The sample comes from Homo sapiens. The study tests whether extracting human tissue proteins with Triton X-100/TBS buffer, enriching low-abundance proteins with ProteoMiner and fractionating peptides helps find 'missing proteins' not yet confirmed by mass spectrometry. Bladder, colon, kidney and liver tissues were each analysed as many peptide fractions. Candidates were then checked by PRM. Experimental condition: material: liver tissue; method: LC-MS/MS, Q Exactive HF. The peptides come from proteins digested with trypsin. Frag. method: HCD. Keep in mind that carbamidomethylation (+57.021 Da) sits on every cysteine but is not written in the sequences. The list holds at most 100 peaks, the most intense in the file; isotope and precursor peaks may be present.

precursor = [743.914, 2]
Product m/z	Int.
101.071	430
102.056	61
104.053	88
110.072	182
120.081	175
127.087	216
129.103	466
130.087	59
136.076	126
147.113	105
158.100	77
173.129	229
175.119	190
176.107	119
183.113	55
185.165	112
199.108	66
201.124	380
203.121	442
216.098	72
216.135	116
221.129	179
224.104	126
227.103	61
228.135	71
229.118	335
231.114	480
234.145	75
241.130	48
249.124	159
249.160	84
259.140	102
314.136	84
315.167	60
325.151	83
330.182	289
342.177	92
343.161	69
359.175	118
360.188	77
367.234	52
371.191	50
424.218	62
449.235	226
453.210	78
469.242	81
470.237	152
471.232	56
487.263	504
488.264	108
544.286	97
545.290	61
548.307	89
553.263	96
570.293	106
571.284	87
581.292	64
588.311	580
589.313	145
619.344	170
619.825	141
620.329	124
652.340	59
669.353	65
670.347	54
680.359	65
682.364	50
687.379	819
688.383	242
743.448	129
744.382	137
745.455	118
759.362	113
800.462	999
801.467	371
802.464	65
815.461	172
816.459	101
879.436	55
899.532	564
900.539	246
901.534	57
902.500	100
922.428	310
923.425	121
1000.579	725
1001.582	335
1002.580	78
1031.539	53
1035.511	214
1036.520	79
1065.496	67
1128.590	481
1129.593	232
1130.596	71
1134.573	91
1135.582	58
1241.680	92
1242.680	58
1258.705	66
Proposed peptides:
#1 VESK(+43.01)TVIVTPSQR	60%
#2 (+43.01)-VESKTVIVTPSQR	30%
Localization is not certain.
Protein's organism: Homo sapiens; Precursor neutral mass: 1485.813 Da
Ions assigned (top candidate): 101.071 = Q immonium, 102.056 = E immonium, 175.119 = y1+, 201.124 = a2+, 229.118 = b2+, 342.177 = SK(+43.01)T-H2O internal, 360.188 = SK(+43.01)T internal, 469.242 = b4-H2O+, 470.237 = y4-NH3+, 487.263 = y4+, 488.264 = y4+ isotope, 570.293 = b5-H2O+, 571.284 = y5-NH3+, 588.311 = y5+, 589.313 = y5+ isotope, 669.353 = b6-H2O+, 670.347 = b6-NH3+, 687.379 = b6+, 688.383 = b6+ isotope, 800.462 = b7+, 801.467 = b7+ isotope, 802.464 = b7+ 2nd isotope, 899.532 = b8+, 900.539 = b8+ isotope, 1000.579 = b9+, 1001.582 = b9+ isotope, 1002.580 = b9+ 2nd isotope, 1241.680 = y11-NH3+, 1242.680 = y11-NH3+ isotope, 1258.705 = y11+